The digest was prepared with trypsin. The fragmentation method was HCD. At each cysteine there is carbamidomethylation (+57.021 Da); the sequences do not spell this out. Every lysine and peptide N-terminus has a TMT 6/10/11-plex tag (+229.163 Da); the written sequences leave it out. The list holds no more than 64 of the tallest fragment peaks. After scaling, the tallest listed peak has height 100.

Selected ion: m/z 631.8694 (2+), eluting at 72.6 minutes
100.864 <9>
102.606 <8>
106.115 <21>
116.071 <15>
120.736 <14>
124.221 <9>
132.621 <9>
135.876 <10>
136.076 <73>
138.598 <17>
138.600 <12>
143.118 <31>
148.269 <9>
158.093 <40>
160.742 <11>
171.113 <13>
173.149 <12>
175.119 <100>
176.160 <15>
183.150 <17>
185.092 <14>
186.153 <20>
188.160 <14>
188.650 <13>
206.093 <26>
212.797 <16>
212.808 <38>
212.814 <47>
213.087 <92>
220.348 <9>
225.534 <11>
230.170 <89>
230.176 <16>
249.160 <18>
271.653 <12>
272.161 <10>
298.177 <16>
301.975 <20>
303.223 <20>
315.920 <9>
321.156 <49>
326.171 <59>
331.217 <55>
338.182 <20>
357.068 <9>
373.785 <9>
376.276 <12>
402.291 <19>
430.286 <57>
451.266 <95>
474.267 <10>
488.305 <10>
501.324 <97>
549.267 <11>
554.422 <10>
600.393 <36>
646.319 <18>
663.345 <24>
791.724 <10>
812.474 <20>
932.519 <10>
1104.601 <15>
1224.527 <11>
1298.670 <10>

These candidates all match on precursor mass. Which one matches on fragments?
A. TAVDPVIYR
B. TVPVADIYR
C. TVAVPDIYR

The answer is C. A count of matched b and y ions gives 7 for A, 7 for B and 10 for C.

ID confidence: very high, 99%
Fragment ions: y1 +R 175.119; y2 +Y 338.182; y3 +I 451.266; y5 +PD 663.345; y8 +VAV 932.519; b1 +T 331.217; b2 +V 430.286; b3 +A 501.324; b4 +V 600.393; b6 +PD 812.474; y1-NH3 158.093; y2-NH3 321.156; y4-NH3 549.267; y5-NH3 646.319; a1 303.223; a2 402.291; int(VA-CO) 143.118; int(VA) 171.113; int(PD-CO) 185.092; int(PD) 213.087; int(PDI) 326.171; imm(Y) 136.076; tag ion 230.170